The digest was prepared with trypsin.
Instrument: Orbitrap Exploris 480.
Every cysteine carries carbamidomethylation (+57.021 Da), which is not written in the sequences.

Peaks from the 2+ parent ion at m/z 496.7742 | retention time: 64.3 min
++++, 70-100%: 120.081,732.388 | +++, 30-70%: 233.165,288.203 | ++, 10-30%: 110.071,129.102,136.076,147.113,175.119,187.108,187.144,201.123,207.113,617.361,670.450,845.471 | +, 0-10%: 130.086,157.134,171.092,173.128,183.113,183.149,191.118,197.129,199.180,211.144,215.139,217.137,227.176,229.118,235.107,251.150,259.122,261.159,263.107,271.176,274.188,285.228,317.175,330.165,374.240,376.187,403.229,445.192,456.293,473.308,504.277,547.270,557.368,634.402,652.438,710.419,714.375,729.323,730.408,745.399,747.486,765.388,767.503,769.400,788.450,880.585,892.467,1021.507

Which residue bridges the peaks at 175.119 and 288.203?
Taking the difference yields 113.084, in agreement with leucine or isoleucine (L/I), residue mass 113.084.

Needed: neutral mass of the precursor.
Evaluating 2 × (m/z − 1.00728) gives 991.534 Da.

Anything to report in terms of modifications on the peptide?
Negative.

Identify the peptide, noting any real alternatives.
#1 FLDLTDIR	99%

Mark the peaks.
{"Imm-F": 120.081, "y1": 175.119, "internal LT-CO": 187.144, "internal LT-H2O": 197.129, "internal LD-CO": 201.123, "internal LT": 215.139, "internal LD": 229.118, "a2": 233.165, "b2": 261.159, "y2-NH3": 271.176, "y2": 288.203, "internal DLT": 330.165, "b3": 376.187, "y3": 403.229, "internal DLTD": 445.192, "y4": 504.277, "y5": 617.361, "y6-H2O": 714.375, "y6": 732.388, "y7": 845.471}

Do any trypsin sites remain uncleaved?
None.

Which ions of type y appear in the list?
y1, y2, y3, y4, y5, y6 and y7.